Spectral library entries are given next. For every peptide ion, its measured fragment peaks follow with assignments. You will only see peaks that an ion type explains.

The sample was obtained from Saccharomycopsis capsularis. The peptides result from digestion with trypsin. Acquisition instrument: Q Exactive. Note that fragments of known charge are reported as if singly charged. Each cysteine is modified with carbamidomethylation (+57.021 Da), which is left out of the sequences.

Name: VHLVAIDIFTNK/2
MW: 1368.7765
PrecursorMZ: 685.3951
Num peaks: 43
110.071 27 imm H
120.080 10 imm F
129.102 15 y1-H2O+
130.086 4 y1-NH3+
147.112 4 y1+
157.133 1 int. AI-CO
171.112 3 int. VA
185.127 2 int. AI
185.164 2 int. LV-CO
201.123 2 int. ID-CO
209.139 17 a2+
213.159 3 int. LV
223.154 9 int. HL-CO
229.117 3 int. ID
231.112 1 int. FT-H2O
237.133 100 b2+
244.128 4 y2-NH3+
249.122 2 int. FT
251.149 14 int. HL
261.155 10 y2+
284.195 3 int. LVA
300.153 6 int. AID
332.206 7 b3-H2O+
342.201 2 int. IDI
345.171 1 y3-NH3+
350.217 56 b3+
362.202 12 y3+
399.221 5 int. VAID
413.238 2 int. AIDI
421.254 3 int. HLVA
491.255 2 y4-H2O+
509.270 13 y4+
520.321 5 b5+
622.350 9 y5+
633.407 2 b6+
737.372 6 y6+
748.431 5 b7+
850.461 6 y7+
861.516 1 b8+
921.495 15 y8+
1020.567 21 y9+
1133.649 19 y10+
1270.706 8 y11+
Confidence: 0.99